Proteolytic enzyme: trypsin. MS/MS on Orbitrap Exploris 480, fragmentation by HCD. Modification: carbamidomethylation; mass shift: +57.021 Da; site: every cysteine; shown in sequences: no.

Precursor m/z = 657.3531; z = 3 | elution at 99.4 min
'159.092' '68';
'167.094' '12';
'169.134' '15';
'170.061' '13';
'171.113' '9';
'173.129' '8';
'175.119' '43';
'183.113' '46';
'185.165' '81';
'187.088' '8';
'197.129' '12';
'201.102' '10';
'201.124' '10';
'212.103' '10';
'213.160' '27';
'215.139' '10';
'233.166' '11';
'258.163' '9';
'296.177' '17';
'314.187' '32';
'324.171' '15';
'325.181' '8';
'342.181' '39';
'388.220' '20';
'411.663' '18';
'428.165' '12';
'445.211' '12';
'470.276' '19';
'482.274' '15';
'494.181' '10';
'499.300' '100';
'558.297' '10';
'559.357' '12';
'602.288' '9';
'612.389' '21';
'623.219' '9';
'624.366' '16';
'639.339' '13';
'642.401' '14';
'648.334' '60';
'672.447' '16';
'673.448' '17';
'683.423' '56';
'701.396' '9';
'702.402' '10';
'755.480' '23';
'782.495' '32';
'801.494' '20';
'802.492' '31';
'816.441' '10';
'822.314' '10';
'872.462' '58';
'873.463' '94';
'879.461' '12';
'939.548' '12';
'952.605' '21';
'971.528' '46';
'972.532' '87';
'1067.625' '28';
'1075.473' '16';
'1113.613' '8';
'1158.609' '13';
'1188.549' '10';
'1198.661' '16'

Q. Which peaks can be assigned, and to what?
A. 175.119 y(1), 185.165 a(2), 213.160 b(2), 482.274 y(4)-NH3, 499.300 y(4), 612.389 y(5), 683.423 y(6), 782.495 y(7), 879.461 y(15)++, 952.605 y(9), 1067.625 y(10), 1075.473 b(9), 1188.549 b(10), 1198.661 y(11)

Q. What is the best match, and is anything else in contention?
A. LVFM[+15.9949]QHMN[+0.9840]GIVAIPNIR
Conf.: 85%
Also possible: LVFMQHM[+15.9949]N[+0.9840]GIVAIPNIR (10%); LVFMQH[+15.9949]MN[+0.9840]GIVAIPNIR (5%)

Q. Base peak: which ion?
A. Peak m/z 499.300 -> y(4): the last 4 residues (PNIR), charge 1+.

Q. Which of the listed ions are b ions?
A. b2, b9 and b10.